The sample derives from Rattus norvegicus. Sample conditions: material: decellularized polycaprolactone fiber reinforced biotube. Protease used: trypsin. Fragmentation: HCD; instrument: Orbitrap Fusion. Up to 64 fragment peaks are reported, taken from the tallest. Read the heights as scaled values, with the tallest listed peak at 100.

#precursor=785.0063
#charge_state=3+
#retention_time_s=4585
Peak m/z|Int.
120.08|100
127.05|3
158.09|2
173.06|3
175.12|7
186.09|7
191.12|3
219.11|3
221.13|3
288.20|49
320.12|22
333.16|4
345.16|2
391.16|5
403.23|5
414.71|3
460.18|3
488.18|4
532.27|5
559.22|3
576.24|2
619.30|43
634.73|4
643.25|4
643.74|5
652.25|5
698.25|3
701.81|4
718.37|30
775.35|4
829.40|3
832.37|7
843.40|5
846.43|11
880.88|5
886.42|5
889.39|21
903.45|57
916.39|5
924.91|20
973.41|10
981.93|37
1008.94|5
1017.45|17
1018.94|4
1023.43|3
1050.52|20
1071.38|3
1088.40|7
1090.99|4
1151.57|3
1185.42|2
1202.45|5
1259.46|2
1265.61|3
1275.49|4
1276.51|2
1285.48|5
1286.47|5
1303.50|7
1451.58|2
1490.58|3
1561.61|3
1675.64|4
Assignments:
- 175.12: y(1) +R
- 288.20: y(2) +L
- 403.23: y(3) +D
- 532.27: y(4) +E
- 619.30: y(5) +S
- 718.37: y(6) +V
- 846.43: y(7) +Q
- 903.45: y(8) +G
- 1050.52: y(9) +F
- 1151.57: y(10) +T
- 1265.61: y(11) +N
- 701.81: y(12)(2+) +D[+21.9819]
- 775.35: y(13)(2+) +F
- 832.37: y(14)(2+) +N
- 889.39: y(15)(2+) +N
- 924.91: y(16)(2+) +A
- 981.93: y(17)(2+) +N
- 1017.45: y(18)(2+) +A
- 1090.99: y(19)(2+) +F
- 173.06: b(2) +GD
- 320.12: b(3) +F
- 391.16: b(4) +A
- 576.24: b(6) +NA
- 1088.40: b(10)
- 1202.45: b(11) +N
- 1303.50: b(12) +T
- 158.09: y(1)-17
- 829.40: y(7)-17
- 414.71: y(7)-18(2+)
- 886.42: y(8)-17
- 880.88: y(15)-17(2+)
- 916.39: y(16)-17(2+)
- 973.41: y(17)-17(2+)
- 1008.94: y(18)-17(2+)
- 488.18: b(5)-17
- 559.22: b(6)-17
- 1071.38: b(10)-17
- 1185.42: b(11)-17
- 1285.48: b(12)-18
- 1286.47: b(12)-17
- 186.09: internal-AN
- 191.12: internal-FA-28
- 219.11: internal-FA
- 333.16: internal-FAN
- 120.08: imm. F
Plausible peptides:
#1 GDFANANNFDNTFGQVSEDLR and a sodium ion in place of a proton (+21.982 Da), position not fixed by the fragments: 0.90
Source protein: Fibrinogen alpha chain (Fga, P06399)
Observed mass: 2351.997 Da